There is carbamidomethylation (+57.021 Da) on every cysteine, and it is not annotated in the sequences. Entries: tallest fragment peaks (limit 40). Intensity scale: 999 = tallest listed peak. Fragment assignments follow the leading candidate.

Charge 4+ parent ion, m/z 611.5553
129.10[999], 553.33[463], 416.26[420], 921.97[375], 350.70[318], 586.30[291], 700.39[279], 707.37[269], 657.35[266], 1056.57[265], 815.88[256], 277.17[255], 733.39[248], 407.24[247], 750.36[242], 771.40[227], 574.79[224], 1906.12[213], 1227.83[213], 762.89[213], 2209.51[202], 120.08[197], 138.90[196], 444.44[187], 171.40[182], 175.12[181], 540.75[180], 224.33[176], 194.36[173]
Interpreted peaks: y1 175.12, y3 416.26, y4 553.33, y4^2 277.17, y5 700.39, y5^2 350.70, y6^2 407.24, y8 1056.57, y9^2 586.30, y11^2 707.37, y16^3 657.35, y18^3 733.39, y19^3 771.40, b14^2 815.88, y12-H2O^2 762.89, immonium F 120.08
Best hit: MNDLKAEVENKDQDIFHLQR (prob. 99%)
Calculated mass: 2442.1962 Da
Error: -1.7 ppm
Matched intensity: 55%
Cleavages seen: 11 of 19
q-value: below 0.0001
Protein match: Mediator of RNA polymerase II transcription subunit 4 (LOC113496803, A0A7E5VUE4)
Location: 73-92
Taxon: Trichoplusia ni
Stretches of unproven order: D3-L4, K5-E9, N10-K11, Q13-D14, L18-Q19

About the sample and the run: Organism of origin: Trichoplusia ni. Conditions of this sample: strain: High Five cells; material: purified recombinant human UBR4/KCMF1/CALM1 complex with copurified insect proteins; extract: HisTrap affinity and size-exclusion purification. Digestion protease: trypsin. These are HCD spectra acquired on Orbitrap Exploris 480.